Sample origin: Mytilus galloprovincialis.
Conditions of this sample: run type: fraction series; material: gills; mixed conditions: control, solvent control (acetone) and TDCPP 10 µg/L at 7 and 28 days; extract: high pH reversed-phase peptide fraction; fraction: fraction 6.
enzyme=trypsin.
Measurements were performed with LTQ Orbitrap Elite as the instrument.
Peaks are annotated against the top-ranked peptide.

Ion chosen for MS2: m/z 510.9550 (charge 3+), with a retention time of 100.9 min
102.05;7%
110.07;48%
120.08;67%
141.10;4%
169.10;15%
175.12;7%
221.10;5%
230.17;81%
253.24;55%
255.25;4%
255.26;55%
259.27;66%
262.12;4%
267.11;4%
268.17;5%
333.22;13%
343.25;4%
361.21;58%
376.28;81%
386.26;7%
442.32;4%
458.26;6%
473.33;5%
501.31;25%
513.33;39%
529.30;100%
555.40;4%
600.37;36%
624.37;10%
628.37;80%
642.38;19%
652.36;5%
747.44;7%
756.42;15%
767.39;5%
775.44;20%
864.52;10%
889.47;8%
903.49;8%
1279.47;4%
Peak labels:
- immonium E, 102.05
- immonium H, 110.07
- immonium F, 120.08
- PA-CO internal, 141.10
- PA internal, 169.10
- tag ion, 230.17
- FN internal, 262.12
- EH internal, 267.11
- PAV internal, 268.17
- a1, 333.22
- b1, 361.21
- y1, 376.28
- b2, 458.26
- a3, 501.31
- y2, 513.33
- b3, 529.30
- a4, 600.37
- y3-H2O, 624.37
- b4, 628.37
- y3, 642.38
- a5, 747.44
- y4, 756.42
- b5, 775.44
- y5, 903.49
Top hit: [TMT6plex]-MPAVFNEHK[TMT6plex] 0.99
Formula: C64[13C]8H113N15[15N]2O17S; Precursor error: +0.1 ppm; Matched intensity: 75%; Bonds covered: 8 of 8; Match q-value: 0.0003; Observed mass: 1529.843 Da; Residues whose order the peaks leave open: none